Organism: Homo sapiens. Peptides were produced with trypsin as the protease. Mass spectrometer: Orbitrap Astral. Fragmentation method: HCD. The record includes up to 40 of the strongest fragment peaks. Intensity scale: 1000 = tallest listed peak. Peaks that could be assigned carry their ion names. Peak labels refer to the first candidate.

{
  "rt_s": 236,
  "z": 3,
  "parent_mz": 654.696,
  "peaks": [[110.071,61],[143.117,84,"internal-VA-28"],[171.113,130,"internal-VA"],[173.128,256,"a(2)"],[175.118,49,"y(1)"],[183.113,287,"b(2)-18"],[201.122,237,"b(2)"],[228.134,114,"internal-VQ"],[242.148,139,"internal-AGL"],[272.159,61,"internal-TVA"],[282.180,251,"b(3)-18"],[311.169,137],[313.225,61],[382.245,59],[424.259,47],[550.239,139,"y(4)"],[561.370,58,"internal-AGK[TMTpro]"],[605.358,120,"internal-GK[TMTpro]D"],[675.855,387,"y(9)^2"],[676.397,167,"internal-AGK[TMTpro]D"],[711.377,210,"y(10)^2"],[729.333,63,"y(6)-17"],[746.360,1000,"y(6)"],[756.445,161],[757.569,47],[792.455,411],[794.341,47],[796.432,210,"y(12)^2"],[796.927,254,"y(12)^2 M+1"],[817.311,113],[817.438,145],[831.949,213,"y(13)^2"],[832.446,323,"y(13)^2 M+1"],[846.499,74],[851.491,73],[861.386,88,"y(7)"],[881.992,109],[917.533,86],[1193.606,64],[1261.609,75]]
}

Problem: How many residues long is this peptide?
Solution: Residues: 16.

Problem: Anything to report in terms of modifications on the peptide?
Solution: Yes, specifically a TMTpro tag on K9 and carbamidomethylation on C14.

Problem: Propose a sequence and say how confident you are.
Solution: VTVAGLAGK[TMTpro]DPVQC[Carbamidomethyl]SR
How sure: almost certain
Other possibilities: nothing close

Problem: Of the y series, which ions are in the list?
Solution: y1, y4, y6, y7, y9, y10, y12 and y13.